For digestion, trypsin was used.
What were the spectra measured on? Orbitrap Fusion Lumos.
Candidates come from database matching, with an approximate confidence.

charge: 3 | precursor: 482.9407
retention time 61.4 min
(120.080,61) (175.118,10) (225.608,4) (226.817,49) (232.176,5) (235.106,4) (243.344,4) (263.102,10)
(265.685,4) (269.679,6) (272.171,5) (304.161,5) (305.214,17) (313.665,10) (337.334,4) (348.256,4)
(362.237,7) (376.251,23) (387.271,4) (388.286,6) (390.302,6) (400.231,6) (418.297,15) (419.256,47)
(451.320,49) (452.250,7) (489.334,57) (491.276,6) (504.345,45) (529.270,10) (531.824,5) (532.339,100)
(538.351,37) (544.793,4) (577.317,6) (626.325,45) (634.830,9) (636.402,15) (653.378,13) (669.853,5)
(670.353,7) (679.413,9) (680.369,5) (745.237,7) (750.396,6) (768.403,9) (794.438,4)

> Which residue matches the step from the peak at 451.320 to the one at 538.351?
Observed difference: 87.031. Matching residue: serine (S). Residue mass: 87.032.

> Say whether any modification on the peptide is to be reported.
Yes. What should be reported: a TMTpro tag on the N-terminus and a TMTpro tag on K8.

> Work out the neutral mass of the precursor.
Subtract 1.00728 from the m/z and multiply the result by 3: 1445.800 Da.

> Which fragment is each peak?
451.320: y1 +K[TMTpro] | 538.351: y2 +S | 269.679: y2++ | 653.378: y3 +D | 768.403: y4 +D | 362.237: b1 +[TMTpro]-G | 419.256: b2 +G | 532.339: b3 +L | 679.413: b4 +F | 794.438: b5 +D | 750.396: y4-H2O | 504.345: a3 | 235.106: int(FD-CO) | 263.102: int(FD) | 120.080: imm. F | 305.214: intact tag

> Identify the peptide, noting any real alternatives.
[TMTpro]-GGLFDDSK[TMTpro]
Confidence: very high, 99%

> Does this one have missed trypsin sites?
None were missed.

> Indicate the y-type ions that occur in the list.
y1, y2, y3 and y4.

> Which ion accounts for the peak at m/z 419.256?
For m/z 419.256, the assignment is b2: the first 2 residues (GG), charge 1+.